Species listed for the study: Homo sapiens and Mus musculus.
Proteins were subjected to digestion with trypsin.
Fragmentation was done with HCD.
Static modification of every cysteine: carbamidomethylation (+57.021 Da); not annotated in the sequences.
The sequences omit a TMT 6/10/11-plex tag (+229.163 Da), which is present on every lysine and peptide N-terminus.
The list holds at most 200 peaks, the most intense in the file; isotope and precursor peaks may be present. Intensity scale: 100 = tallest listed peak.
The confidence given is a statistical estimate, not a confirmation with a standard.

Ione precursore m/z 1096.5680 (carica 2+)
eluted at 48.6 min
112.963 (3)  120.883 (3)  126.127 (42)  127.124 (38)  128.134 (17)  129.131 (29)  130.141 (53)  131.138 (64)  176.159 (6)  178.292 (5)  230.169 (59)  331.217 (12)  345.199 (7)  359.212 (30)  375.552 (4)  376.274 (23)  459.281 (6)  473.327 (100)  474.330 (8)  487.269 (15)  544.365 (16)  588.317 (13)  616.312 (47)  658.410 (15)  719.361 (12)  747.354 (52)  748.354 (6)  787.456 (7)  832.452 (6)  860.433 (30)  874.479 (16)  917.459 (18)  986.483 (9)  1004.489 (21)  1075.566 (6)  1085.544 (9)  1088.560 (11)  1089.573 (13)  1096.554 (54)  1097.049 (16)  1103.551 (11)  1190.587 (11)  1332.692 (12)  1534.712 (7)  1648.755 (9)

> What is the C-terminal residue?
K, that is, lysine.

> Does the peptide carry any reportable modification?
No, nothing to report.

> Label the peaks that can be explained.
126.127 tag reporter, 127.124 tag reporter, 128.134 tag reporter, 129.131 tag reporter, 130.141 tag reporter, 131.138 tag reporter, 230.169 intact tag, 331.217 a1, 359.212 b1, 376.274 y1, 459.281 a2, 473.327 y2, 474.330 y2 iso1, 487.269 b2, 544.365 y3, 588.317 a3, 616.312 b3, 658.410 y4, 719.361 a4, 747.354 b4, 748.354 b4 iso1, 787.456 y5, 860.433 b5, 874.479 y6, 917.459 b6, 986.483 b7-H2O, 1004.489 b7, 1075.566 a8, 1085.544 b8-H2O, 1089.573 y8, 1103.551 b8, 1190.587 b9, 1332.692 y11, 1534.712 b12, 1648.755 b13

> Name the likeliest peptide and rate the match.
EQEMIGSVSQSENAPK
Reliability: almost certain, 99%

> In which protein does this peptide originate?
VPS10 domain-containing receptor SorCS3 (SORCS3, Q9UPU3, Homo sapiens), residues 1164 to 1179 (shared; other genes: 1).

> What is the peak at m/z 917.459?
m/z 917.459 is b6: the first 6 residues (EQEMIG), charge 1+.

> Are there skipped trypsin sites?
It has none.